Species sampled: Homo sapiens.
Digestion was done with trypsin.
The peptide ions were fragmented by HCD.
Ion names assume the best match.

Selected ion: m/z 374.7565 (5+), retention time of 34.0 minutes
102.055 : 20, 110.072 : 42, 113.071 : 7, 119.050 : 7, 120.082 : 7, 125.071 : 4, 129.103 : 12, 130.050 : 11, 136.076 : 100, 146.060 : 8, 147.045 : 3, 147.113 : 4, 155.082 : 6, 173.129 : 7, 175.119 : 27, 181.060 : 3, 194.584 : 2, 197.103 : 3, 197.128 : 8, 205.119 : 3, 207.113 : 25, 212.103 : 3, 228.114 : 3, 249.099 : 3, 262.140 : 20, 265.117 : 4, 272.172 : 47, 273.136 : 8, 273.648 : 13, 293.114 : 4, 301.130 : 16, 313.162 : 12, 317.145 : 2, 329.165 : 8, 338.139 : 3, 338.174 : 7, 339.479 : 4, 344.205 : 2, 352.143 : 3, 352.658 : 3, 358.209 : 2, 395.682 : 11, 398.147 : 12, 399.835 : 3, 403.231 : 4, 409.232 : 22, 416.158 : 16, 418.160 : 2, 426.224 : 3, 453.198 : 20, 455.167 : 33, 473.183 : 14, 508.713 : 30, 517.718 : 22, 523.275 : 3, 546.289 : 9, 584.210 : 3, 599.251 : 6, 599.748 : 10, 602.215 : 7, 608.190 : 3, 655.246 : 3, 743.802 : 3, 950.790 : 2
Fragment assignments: 175.119 is y_1 +R, 272.172 is y_2 +P, 409.232 is y_3 +H, 205.119 is y_3++, 546.289 is y_4 +H, 273.648 is y_4++, 338.174 is y_5++ +E, 395.682 is y_6++ +D, 453.198 is y_7++ +D, 517.718 is y_8++ +E, 599.251 is y_9++ +Y, 399.835 is y_9+++, 301.130 is b_2 +HY, 416.158 is b_3 +N(+0.98), 473.183 is b_4 +G, 602.215 is b_5 +E, 329.165 is y_5-H2O++, 508.713 is y_8-H2O++, 398.147 is b_3-H2O, 455.167 is b_4-H2O, 584.210 is b_5-H2O, 655.246 is b_6-H2O, 273.136 is a_2, 265.117 is internal-YE-CO, 293.114 is internal-YE, 102.055 is imm. E, 110.072 is imm. H, 136.076 is imm. Y
Sequences that fit:
- HYN(+0.98)GEAYEDDEHHPR, probability 99%
PTMs: deamidation on N3
Precursor error: +5.9 ppm
Protein: DnaJ homolog subfamily A member 1 (DNAJA1, P31689)
Organism: Homo sapiens
Order taken from the database: H1-Y2